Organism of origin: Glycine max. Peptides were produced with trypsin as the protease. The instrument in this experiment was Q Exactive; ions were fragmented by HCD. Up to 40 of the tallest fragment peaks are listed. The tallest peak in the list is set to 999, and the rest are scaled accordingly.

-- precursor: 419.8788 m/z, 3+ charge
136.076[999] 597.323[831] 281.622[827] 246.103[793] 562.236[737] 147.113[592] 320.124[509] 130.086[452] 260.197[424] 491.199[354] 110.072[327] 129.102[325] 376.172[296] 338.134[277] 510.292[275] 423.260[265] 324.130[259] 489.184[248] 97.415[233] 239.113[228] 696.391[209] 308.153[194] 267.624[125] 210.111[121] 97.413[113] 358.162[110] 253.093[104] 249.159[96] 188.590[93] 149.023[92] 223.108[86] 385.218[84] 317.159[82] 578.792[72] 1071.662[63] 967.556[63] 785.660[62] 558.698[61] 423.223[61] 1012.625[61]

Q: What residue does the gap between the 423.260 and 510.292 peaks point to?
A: gap=87.032; residue=serine (S); residue mass=87.032

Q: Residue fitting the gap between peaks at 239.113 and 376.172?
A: Between the peaks lies a gap of 137.059, matching histidine (H), for which the residue mass is 137.059.

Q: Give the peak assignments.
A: {"147.11": "y1", "260.20": "y2", "423.26": "y3", "510.29": "y4", "597.32": "y5", "696.39": "y6", "578.79": "y10++", "239.11": "b2", "376.17": "b3", "188.59": "b3++", "491.20": "b4", "246.10": "b4++", "562.24": "b5", "281.62": "b5++", "129.10": "y1-H2O", "130.09": "y1-NH3", "358.16": "b3-H2O", "253.09": "internal HN[Deamidated]", "320.12": "internal SSY-H2O", "324.13": "internal HN[Deamidated]A", "338.13": "internal SSY", "110.07": "immonium H", "136.08": "immonium Y"}

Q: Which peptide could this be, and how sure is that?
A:
#1 THHN[Deamidated]AVSSYIK, almost certain

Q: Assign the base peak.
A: The ion immonium Y gives the peak at m/z 136.076; it corresponds to the immonium ion of tyrosine.

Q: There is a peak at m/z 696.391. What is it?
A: Ion y6 is the peak at m/z 696.391: the last 6 residues (VSSYIK), charge 1+.

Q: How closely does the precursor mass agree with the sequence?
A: The calculated m/z is 419.8789, so the error is -0.3 ppm.